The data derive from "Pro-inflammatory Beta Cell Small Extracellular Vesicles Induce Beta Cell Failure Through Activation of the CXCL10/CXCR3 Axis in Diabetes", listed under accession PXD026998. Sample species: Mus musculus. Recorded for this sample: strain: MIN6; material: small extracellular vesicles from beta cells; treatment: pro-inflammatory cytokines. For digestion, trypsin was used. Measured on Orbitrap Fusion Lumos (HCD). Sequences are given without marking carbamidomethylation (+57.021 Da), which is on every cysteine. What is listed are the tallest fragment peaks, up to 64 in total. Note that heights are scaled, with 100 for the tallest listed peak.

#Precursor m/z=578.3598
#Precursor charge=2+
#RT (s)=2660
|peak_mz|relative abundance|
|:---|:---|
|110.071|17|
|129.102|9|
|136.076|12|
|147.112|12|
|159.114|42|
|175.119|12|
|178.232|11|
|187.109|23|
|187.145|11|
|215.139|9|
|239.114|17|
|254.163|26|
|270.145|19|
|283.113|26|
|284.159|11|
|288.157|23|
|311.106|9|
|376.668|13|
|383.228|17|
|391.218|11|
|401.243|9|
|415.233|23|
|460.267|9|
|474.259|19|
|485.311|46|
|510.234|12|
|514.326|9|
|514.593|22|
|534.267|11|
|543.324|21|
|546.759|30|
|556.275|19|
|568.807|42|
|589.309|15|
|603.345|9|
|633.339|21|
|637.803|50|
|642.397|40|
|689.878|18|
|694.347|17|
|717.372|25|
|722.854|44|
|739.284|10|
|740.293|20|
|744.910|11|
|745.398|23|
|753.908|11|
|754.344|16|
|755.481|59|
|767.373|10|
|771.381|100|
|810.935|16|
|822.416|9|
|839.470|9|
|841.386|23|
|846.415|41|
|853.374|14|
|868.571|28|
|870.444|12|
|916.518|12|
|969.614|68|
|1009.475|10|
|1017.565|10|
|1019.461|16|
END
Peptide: SVTLLVKGPNK (prob. 99%)
Precursor error: +2.4 ppm
Explained intensity: 33%
Bonds covered: 7 of 10
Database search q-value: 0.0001
Precursor neutral mass: 1154.705 Da
Order taken from the database: S1-V2, G8-N10
Labelled peaks:
  129.102 y1-H2O
  147.112 y1
  159.114 a2
  187.109 b2
  270.145 b3-H2O
  288.157 b3
  383.228 b4-H2O
  401.243 b4
  415.233 y4
  485.311 y9++
  514.326 b5
  543.324 y5
  642.397 y6
  755.481 y7
  868.571 y8
  969.614 y9